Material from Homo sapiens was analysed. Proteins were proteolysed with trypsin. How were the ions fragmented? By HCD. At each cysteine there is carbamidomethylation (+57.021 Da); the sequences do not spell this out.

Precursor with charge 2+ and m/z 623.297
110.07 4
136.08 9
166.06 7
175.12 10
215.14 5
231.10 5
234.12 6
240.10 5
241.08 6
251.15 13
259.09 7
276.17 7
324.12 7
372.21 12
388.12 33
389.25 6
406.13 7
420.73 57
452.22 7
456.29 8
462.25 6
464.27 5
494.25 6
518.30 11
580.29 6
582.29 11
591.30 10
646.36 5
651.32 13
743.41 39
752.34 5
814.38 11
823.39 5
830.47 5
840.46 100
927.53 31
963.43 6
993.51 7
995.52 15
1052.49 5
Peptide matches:
1) EEM[Oxidation]PPQELTR - very high, 99%
PTMs: oxidation on M3 | Matched intensity: 64% | Source protein: Probable guanine nucleotide exchange factor MCF2L2 (MCF2L2, Q86YR7) | Organism: Homo sapiens | Observed mass: 1244.579 Da
Peak assignments: 175.12 [y(1)] | 215.14 [internal-LT] | 231.10 [a(2)] | 241.08 [b(2)-H2O] | 259.09 [b(2)] | 276.17 [y(2)] | 372.21 [y(6)++] | 388.12 [b(3)-H2O] | 389.25 [y(3)] | 406.13 [b(3)] | 420.73 [y(7)++] | 462.25 [y(8)-CH4SO++] | 494.25 [y(8)++] | 518.30 [y(4)] | 591.30 [parent-CH4SO++] | 646.36 [y(5)] | 743.41 [y(6)] | 840.46 [y(7)]